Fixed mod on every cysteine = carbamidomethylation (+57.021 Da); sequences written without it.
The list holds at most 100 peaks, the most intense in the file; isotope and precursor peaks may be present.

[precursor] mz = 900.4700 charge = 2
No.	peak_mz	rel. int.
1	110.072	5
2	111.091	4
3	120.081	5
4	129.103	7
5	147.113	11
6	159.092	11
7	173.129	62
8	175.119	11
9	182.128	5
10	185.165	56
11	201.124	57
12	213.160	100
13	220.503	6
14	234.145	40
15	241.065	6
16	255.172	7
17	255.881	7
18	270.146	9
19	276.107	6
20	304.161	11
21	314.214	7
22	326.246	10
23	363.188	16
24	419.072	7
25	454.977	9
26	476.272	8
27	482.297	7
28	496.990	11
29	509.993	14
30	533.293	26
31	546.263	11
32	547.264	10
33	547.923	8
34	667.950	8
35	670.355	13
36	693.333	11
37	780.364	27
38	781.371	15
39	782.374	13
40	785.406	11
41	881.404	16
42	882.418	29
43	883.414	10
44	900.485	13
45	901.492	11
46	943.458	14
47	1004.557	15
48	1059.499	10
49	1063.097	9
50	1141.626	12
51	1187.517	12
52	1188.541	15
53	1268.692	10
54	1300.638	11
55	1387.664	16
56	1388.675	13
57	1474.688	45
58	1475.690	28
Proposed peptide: VLISSLQ[Deamidated]DCLHGIESK
Certainty: almost certain, 99%
PTMs: deamidation on Q7 | Formula: C77H130N20O27S | Precursor error: +6.6 ppm | Cleavages seen: 11 of 15 | Protein: Cleavage and polyadenylation specificity factor subunit 6 (CPSF6, Q16630) | Organism: Homo sapiens | Residues whose order the peaks leave open: V1-L2, L6-D8, C9-L10
Matched peaks: 110.07 -> immonium H | 129.10 -> y1-H2O | 147.11 -> y1 | 173.13 -> int(IS-CO) | 185.17 -> a2 | 201.12 -> int(IS) | 213.16 -> b2 | 234.15 -> y2 | 326.25 -> b3 | 363.19 -> y3 | 476.27 -> y4 | 482.30 -> b5-H2O | 533.29 -> y5 | 670.36 -> y6 | 943.46 -> y8 | 1300.64 -> y11 | 1387.66 -> y12 | 1388.68 -> y12 isotope | 1474.69 -> y13 | 1475.69 -> y13 isotope

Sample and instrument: Taxon: Homo sapiens. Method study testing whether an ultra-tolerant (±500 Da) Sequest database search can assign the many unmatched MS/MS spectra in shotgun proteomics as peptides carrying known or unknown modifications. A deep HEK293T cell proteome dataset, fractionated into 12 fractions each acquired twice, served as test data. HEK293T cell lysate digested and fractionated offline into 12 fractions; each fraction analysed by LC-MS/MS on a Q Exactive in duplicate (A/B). Experimental condition: strain: HEK293T; material: cells; method: Q Exactive, data-dependent MS/MS. Enzyme used for proteolysis: trypsin. Dissociation method: HCD.